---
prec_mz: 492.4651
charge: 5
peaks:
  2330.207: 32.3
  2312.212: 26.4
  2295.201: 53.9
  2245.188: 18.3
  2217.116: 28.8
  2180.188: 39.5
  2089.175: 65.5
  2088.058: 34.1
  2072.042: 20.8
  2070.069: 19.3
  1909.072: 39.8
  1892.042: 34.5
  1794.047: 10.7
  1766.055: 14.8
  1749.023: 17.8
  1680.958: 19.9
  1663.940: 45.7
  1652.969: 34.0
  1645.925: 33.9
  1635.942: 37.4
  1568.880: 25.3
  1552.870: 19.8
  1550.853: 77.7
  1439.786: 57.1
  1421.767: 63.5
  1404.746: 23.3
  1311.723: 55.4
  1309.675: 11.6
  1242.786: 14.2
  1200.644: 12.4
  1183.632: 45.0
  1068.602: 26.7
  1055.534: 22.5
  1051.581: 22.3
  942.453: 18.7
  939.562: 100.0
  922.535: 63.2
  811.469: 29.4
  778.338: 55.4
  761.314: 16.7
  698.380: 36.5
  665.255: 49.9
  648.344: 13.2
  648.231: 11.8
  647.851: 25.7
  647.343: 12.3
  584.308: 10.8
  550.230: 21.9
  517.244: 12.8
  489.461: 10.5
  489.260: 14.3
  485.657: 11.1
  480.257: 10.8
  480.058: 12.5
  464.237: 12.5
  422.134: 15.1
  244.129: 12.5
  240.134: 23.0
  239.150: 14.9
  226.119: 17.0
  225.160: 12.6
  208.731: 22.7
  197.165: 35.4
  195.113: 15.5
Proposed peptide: KLQGK(me3)INDEDKQKILDKC(cam)NE
Confidence in the match: 0.70
Also possible: K(me3)LQGKINDEDKQKILDKC(cam)NE, probability 0.15
The peaks do not settle the modification site.
Precursor neutral mass: 2457.289 Da
Peaks accounted for for the first candidate: 225.160: b2-NH3; 244.129: internal-DK; 422.134: y3; 464.237: y11³⁺; 517.244: internal-LDKC(cam); 550.230: y4; 647.851: b11-NH3²⁺; 648.231: y5-NH3; 665.255: y5; 761.314: y6-NH3; 778.338: y6; 922.535: b8-NH3; 939.562: b8; 1051.581: b9-NH3; 1068.602: b9; 1183.632: b10; 1311.723: b11; 1421.767: b12-H2O; 1439.786: b12; 1550.853: b13-NH3; 1652.969: a14; 1663.940: b14-NH3; 1680.958: b14; 1766.055: a15; 1794.047: b15; 1892.042: b16-NH3; 1909.072: b16; 2072.042: y17-NH3; 2180.188: b18-NH3; 2217.116: y18; 2330.207: y19

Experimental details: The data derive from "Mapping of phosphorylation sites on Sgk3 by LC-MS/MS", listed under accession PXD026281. This sample is of Homo sapiens origin. Affinity- and ion-exchange-purified Sgk3 was reduced, alkylated with iodoacetamide, digested with GluC in urea/ammonium bicarbonate, and desalted on C18 stagetips. Nano-LC on a C18 column with a 60 min gradient, then data-dependent HCD on a Q Exactive HF or HF-X. Conditions of this sample: strain: HEK 293T cells (expression host); material: purified recombinant Sgk3 protein; extract: GluC digest. Digestion enzyme: Glu-C. Fragments with a clear isotope pattern were recalculated as singly charged ions.